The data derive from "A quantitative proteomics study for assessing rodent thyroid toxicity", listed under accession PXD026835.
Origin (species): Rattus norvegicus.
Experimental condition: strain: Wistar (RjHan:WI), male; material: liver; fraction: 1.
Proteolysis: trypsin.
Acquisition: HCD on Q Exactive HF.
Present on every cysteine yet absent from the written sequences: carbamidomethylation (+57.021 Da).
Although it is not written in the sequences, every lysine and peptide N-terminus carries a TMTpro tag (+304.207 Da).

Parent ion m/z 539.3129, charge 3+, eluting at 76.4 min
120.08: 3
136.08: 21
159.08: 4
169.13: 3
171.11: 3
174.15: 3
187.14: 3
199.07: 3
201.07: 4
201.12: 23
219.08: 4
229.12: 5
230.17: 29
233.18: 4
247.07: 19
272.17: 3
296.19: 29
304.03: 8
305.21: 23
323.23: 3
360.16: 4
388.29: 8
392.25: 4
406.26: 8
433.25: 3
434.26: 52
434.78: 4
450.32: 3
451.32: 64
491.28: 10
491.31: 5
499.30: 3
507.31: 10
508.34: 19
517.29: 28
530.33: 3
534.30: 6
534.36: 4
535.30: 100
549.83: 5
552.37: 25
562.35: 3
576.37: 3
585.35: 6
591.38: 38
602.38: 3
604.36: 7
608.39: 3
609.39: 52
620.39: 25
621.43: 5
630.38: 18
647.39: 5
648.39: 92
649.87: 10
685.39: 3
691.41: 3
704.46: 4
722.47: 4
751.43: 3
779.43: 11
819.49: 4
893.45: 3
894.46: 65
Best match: ETLMDLGTK
Conf.: secure, 99%
Modifications: only the fixed ones; Molecular formula: C58[13C]14H124N12[15N]4O22S; Calculated mass: 1614.9148 Da; Error: +1.3 ppm; Bonds covered: 8 of 8; Protein: Carbamoyl-phosphate synthase [ammonia], mitochondrial (Cps1, P07756); Protein positions: 604-612; Neutral mass: 1614.917 Da; Order taken from the database: none
What each peak is:
| m/z | ion |
|---|---|
| 451.32 | y1 |
| 552.37 | y2 |
| 609.39 | y3 |
| 722.47 | y4 |
| 434.26 | b1 |
| 535.30 | b2 |
| 648.39 | b3 |
| 779.43 | b4 |
| 894.46 | b5 |
| 534.36 | y2-H2O |
| 591.38 | y3-H2O |
| 296.19 | y3-H2O++ |
| 704.46 | y4-H2O |
| 819.49 | y5-H2O |
| 517.29 | b2-H2O |
| 630.38 | b3-H2O |
| 406.26 | a1 |
| 507.31 | a2 |
| 620.39 | a3 |
| 751.43 | a4 |
| 159.08 | internal GT |
| 171.11 | internal LG |
| 201.12 | internal DL-CO |
| 219.08 | internal MD-CO |
| 229.12 | internal DL |
| 247.07 | internal MD |
| 360.16 | internal LMD |
| 305.21 | cleaved tag |